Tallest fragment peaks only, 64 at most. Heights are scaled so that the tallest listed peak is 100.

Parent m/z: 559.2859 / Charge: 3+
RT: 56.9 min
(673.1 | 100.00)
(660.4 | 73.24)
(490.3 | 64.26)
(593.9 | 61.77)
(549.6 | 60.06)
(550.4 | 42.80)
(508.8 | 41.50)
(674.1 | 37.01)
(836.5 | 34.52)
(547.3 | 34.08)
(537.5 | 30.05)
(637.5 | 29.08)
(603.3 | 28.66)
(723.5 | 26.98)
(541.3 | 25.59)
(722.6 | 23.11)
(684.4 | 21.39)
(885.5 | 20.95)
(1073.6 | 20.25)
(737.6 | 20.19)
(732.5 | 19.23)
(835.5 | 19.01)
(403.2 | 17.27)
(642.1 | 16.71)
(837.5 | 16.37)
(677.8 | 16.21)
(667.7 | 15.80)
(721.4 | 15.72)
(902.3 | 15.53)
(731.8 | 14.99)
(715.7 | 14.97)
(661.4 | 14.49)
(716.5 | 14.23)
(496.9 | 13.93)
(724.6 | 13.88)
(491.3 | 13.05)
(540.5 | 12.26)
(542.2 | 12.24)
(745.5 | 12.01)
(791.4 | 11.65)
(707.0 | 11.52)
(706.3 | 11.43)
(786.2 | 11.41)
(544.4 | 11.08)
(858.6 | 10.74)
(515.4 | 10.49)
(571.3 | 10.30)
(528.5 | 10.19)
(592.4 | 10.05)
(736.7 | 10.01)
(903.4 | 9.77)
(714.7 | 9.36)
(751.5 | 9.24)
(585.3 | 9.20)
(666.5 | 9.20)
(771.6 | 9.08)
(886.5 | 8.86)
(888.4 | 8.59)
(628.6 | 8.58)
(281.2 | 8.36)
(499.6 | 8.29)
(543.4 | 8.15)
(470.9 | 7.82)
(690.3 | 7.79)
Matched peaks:
mz,ion
403.2,y3
490.3,y4
491.3,y4 13C
496.9,y9++
508.8,b9++
537.5,b10++
571.3,b5
593.9,b11++
603.3,y5
637.5,b12++
660.4,y6
661.4,y6 13C
684.4,b6
731.8,y13++
751.5,b14++
791.4,y7
885.5,b8
886.5,b8 13C
1073.6,b10
Best candidate: NVQTQLSNMGISVER
Confidence: 99%
Calculated monoisotopic mass: 1674.8359 Da | Explained intensity: 38% | Taxon: Clostridioides difficile | Measured neutral mass: 1674.836 Da | Residues the ladder does not order: N1-V2, Q3-Q5, S7-N8, V13-E14

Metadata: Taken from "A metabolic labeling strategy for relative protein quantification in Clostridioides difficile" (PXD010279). Sample source (organism): Clostridioides difficile 630. Cytosolic protein from sonicated cells, 14N sample mixed 1:1 with 15N heavy standard, SDS-PAGE with 10 gel slices, in-gel trypsin digestion, iRT peptides; nanoLC C18 80 min gradient, LTQ Orbitrap Velos Pro, top-20 DDA. Conditions of this sample: strain: 630Δerm; material: cells; extract: cytosolic protein fraction; medium: brain heart infusion (BHI) complex medium; time: late exponential phase; internal standard: 15N-labelled cells grown on 15N-CDCM. enzyme=trypsin. Acquisition details: instrument LTQ Orbitrap Velos, fragmentation CID. Low-resolution MS/MS; allow 0.5 m/z on fragment masses.